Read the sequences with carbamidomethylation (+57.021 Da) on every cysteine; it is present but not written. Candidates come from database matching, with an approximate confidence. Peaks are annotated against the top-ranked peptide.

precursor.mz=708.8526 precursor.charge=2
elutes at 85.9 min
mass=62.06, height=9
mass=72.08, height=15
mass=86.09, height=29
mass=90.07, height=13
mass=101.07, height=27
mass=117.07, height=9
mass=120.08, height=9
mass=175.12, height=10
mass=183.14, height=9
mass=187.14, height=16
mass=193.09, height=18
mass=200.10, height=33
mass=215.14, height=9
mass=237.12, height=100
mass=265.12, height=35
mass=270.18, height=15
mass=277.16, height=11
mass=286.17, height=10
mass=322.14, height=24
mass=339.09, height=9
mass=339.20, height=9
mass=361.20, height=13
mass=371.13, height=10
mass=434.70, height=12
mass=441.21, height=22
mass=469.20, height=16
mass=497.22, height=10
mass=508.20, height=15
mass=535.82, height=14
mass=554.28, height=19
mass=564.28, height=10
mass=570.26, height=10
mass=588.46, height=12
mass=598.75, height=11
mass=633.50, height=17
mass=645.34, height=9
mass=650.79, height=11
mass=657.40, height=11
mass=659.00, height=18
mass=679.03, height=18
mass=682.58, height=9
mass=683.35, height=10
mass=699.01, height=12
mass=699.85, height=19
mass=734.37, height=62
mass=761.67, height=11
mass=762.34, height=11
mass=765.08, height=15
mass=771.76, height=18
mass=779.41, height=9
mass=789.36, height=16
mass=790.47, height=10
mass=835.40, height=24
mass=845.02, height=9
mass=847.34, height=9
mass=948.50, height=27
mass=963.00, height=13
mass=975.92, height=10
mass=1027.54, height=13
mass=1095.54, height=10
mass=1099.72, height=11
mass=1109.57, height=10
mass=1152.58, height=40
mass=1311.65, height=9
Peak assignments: {"175.12": "y1", "361.20": "y2", "734.37": "y5", "835.40": "y6", "948.50": "y7", "1095.54": "y8", "1152.58": "y9", "265.12": "b2", "322.14": "b3", "469.20": "b4", "683.35": "b6", "564.28": "b5-H2O", "237.12": "a2", "699.85": "parent-H2O++", "187.14": "LT-CO internal", "215.14": "LT internal", "86.09": "imm L/I", "120.08": "imm F"}
Suggested sequence: TYGFLTPEFWR, almost certain, 99%
Theoretical neutral mass: 1415.6874 Da | Bond coverage: 7 of 10 | Residues whose order the peaks leave open: T1-Y2, P7-F9

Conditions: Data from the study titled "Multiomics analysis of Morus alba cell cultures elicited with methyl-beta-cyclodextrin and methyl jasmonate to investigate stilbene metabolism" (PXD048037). Derived from Morus alba. Sample conditions: material: suspension culture cells; extract: total protein, phenol extraction, tryptic digest; time: 24 h. Peptides were generated by digestion with trypsin. The peptide ions were fragmented by CID; the mass spectrometer was 6550 iFunnel Q-TOF LC/MS.